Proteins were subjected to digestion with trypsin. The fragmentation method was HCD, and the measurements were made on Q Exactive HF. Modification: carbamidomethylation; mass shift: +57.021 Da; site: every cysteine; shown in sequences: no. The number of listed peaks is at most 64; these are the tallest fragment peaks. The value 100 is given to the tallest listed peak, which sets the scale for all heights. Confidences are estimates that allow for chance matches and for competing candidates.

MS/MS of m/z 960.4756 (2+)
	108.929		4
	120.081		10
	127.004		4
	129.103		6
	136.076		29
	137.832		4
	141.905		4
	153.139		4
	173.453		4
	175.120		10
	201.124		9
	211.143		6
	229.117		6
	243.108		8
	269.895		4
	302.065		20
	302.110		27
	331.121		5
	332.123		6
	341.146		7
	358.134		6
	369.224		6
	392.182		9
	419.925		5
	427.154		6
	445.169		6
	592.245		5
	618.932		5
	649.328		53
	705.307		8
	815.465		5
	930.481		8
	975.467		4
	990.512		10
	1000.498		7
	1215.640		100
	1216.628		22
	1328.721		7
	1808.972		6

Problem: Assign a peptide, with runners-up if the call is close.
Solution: NQDSFLPQDLIPVYDR - 0.99

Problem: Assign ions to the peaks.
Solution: 120.081 F immonium; 136.076 Y immonium; 175.120 y1; 201.124 internal DL-CO; 211.143 internal LP; 229.117 internal DL; 243.108 b2; 341.146 internal PQD; 358.134 b3; 427.154 b4-H2O; 445.169 b4; 592.245 b5; 649.328 y5; 705.307 b6; 990.512 y8; 1215.640 y10; 1328.721 y11